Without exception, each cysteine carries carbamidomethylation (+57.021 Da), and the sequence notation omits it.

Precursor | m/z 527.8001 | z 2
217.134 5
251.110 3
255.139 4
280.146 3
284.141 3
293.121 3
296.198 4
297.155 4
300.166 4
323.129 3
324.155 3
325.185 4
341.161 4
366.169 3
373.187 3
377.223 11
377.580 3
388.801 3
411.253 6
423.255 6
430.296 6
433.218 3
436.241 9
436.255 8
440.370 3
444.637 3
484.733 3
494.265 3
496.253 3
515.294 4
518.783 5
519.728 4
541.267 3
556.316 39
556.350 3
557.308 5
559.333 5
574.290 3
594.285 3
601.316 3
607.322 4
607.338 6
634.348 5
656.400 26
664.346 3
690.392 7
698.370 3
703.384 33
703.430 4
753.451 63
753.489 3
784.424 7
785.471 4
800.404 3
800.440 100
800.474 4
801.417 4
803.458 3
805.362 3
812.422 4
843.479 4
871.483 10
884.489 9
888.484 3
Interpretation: GLMPPEVLAK [high, 98%]
Elemental formula: C48H83N11O13S
Monoisotopic mass: 1053.5893 Da
Error: -3.4 ppm
Matched intensity: 27%
Bond coverage: 5 of 9
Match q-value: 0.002
Protein: Short-chain alcohol dehydrogenase (CCNA_02178, A0A0H3C9R0)
Location: 205-214
Taxon: Caulobacter vibrioides
Order not fixed by the main ion series: G1-L2, V7-K10
Peak assignments: b3-H2O (284.141), internal PPE (324.155), y7 2+ (377.223), y4 (430.296), b5 (496.253), p-H2O 2+ (518.783), y5 (559.333), internal PPEVLA (607.338), y6 (656.400), y7 (753.451), y8 (884.489)

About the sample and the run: The sample derives from Caulobacter vibrioides NA1000. Conditions of this sample: strain: NA1000; medium: PYE. The peptides come from proteins digested with trypsin. The instrument was timsTOF Pro.